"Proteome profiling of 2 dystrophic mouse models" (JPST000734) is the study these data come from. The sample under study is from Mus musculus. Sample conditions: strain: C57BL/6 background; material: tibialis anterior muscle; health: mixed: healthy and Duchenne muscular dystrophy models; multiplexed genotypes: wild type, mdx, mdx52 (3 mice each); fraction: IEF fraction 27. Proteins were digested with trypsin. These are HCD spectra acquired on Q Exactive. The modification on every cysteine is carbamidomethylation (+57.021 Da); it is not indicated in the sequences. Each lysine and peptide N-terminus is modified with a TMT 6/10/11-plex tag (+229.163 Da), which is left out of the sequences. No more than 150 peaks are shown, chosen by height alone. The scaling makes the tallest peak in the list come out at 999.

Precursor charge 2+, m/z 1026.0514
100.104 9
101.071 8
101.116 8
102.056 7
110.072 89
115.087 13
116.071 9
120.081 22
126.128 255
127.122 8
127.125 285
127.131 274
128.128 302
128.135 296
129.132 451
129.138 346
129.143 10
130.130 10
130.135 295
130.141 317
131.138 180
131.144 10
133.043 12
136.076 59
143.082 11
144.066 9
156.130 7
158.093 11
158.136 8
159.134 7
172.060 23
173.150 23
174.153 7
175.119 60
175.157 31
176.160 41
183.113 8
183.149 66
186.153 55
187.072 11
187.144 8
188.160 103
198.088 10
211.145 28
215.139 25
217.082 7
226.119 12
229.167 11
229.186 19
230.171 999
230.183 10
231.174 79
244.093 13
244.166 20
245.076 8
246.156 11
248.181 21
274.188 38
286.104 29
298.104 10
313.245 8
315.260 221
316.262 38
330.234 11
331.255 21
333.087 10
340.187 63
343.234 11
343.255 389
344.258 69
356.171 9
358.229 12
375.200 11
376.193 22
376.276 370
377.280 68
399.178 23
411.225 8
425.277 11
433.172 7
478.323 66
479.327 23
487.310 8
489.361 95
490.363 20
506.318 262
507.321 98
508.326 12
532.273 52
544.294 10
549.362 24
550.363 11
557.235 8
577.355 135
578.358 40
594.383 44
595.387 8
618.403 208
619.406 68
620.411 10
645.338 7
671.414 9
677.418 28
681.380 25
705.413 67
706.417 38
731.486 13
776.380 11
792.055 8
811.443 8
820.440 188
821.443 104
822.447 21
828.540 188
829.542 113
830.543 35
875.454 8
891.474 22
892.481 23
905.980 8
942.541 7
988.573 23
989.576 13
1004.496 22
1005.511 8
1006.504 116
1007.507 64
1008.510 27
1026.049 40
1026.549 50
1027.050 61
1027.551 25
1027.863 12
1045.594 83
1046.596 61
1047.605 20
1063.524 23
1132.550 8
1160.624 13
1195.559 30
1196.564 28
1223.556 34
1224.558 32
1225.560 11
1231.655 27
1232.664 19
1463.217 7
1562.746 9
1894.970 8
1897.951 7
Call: not identified